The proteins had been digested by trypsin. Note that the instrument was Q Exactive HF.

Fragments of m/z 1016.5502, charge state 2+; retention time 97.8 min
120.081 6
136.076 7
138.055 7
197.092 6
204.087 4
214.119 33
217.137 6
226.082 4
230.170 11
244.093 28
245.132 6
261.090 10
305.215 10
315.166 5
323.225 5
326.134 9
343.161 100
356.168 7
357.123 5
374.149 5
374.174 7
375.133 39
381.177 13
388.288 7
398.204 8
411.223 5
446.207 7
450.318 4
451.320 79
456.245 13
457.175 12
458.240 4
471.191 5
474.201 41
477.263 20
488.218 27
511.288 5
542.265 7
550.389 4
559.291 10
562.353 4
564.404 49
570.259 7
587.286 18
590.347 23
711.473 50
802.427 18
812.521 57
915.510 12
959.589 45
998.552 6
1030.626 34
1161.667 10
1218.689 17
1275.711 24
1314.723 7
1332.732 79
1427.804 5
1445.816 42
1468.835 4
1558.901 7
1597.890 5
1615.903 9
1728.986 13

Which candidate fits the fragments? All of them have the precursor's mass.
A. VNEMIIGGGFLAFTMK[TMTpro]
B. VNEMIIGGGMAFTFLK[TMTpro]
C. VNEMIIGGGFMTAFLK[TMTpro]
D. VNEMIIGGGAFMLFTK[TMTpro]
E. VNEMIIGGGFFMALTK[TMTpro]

Option B. Per candidate, the matched b and y ions number 11 for A, 16 for B, 13 for C, 12 for D and 11 for E.

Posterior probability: 0.99
Fragment annotation:
451.320  y1
564.404  y2
711.473  y3
812.521  y4
959.589  y5
1030.626  y6
1161.667  y7
1218.689  y8
1275.711  y9
1332.732  y10
1445.816  y11
1558.901  y12
214.119  b2
343.161  b3
474.201  b4
587.286  b5
1314.723  y10-H2O
1427.804  y11-H2O
197.092  b2-NH3
326.134  b3-NH3
457.175  b4-NH3
570.259  b5-NH3
315.166  a3
446.207  a4
559.291  a5
217.137  int. MI-CO
226.082  int. NE-H2O
244.093  int. NE
245.132  int. MI
261.090  int. EM
357.123  int. NEM-H2O
374.174  int. EMI
375.133  int. NEM
488.218  int. NEMI
120.081  imm F
305.215  whole tag